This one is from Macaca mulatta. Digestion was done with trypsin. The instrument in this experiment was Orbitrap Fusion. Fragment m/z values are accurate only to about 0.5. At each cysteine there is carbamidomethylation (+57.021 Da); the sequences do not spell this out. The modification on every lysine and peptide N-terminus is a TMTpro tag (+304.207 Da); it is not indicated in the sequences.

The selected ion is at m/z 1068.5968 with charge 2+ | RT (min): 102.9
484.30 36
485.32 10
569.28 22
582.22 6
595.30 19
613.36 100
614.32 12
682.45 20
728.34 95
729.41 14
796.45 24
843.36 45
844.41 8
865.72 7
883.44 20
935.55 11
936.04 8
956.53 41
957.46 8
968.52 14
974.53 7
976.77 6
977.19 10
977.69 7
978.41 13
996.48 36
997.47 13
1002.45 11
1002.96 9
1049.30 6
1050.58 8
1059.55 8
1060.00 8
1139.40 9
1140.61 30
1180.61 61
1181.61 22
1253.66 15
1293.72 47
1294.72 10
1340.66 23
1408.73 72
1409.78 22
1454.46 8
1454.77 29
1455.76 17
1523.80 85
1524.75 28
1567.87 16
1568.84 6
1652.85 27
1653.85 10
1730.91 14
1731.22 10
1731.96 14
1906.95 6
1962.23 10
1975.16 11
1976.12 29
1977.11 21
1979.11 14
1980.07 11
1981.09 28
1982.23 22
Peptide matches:
- TYINSLAILDDEPVIR, probability 99%
Elemental formula: C90[13C]7H159N21[15N]2O30; Precursor error: -0.4 ppm; Backbone bonds with an ion: 11 of 15; Precursor neutral mass: 2135.179 Da
Peaks accounted for: 484.30 (y4), 485.32 (y4 13C), 569.28 (b2), 595.30 (y5-H2O), 613.36 (y5), 614.32 (y5 13C), 682.45 (b3), 728.34 (y6), 729.41 (y6 13C), 796.45 (b4), 843.36 (y7), 844.41 (y7 13C), 883.44 (b5), 956.53 (y8), 957.46 (y8 13C), 968.52 (a6), 978.41 (b6-H2O), 996.48 (b6), 997.47 (b6 13C), 1050.58 (b7-NH3), 1059.55 (precursor-H2O^2), 1140.61 (y10), 1180.61 (b8), 1181.61 (b8 13C), 1253.66 (y11), 1293.72 (b9), 1294.72 (b9 13C), 1340.66 (y12), 1408.73 (b10), 1409.78 (b10 13C), 1454.77 (y13), 1455.76 (y13 13C), 1523.80 (b11), 1524.75 (b11 13C), 1567.87 (y14), 1568.84 (y14 13C), 1652.85 (b12), 1653.85 (b12 13C), 1730.91 (y15)